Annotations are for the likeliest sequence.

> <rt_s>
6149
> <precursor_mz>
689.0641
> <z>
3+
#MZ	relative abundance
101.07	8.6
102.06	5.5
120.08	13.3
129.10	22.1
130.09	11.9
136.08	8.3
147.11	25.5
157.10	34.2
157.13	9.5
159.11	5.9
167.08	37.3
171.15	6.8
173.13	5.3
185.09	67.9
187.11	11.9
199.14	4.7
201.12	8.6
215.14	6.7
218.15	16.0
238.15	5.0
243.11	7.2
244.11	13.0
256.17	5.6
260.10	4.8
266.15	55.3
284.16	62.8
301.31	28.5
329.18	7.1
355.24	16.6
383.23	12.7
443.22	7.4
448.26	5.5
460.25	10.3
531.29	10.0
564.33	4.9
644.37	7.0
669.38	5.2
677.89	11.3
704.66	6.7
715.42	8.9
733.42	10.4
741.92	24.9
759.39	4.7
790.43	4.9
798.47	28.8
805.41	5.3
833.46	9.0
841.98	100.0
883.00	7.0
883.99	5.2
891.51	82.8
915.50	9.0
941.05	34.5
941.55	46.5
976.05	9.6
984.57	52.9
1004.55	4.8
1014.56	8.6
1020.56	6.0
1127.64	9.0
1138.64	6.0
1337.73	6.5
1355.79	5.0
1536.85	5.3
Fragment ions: 147.11 y1, 218.15 y2, 460.25 y4, 531.29 y5, 266.15 y5++, 644.37 y6, 759.39 y7, 915.50 y8, 1014.56 y9, 1127.64 y10, 564.33 y10++, 677.89 y12++, 741.92 y13++, 798.47 y14++, 841.98 y15++, 891.51 y16++, 941.05 y17++, 984.57 y18++, 185.09 b2, 284.16 b3, 383.23 b4, 129.10 y1-H2O, 130.09 y1-NH3, 201.12 y2-NH3, 329.18 y3-NH3, 443.22 y4-NH3, 669.38 y12-NH3++, 733.42 y13-NH3++, 833.46 y15-NH3++, 883.00 y16-NH3++, 976.05 y18-NH3++, 167.08 b2-H2O, 157.10 a2, 256.17 a3, 355.24 a4, 159.11 SV-CO internal, 171.15 VV-CO internal, 187.11 SV internal, 199.14 VV internal, 243.11 QN internal, 101.07 imm Q, 941.55 y17++ isotope
ID: PSVVSLQNLIVRDIANQAK - very strong
PTMs: none
Theoretical neutral mass: 2064.1691 Da
Precursor mass error: +0.6 ppm
Backbone bonds with an ion: 16 of 18
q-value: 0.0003
From protein: Rho guanine nucleotide exchange factor 2 (Arhgef2, Q60875)
Residues: 519-537
Stretches of unproven order: N8-L9, N16-Q17

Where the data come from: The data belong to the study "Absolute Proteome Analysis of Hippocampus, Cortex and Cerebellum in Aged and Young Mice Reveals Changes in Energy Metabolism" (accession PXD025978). The sample is from Mus musculus. Sample details: strain: C57BL/10J; extract: SDS lysate, MED FASP LysC and trypsin digest. Proteolysis was carried out with trypsin. Peptides were fragmented with HCD and the spectra were recorded on Q Exactive HF.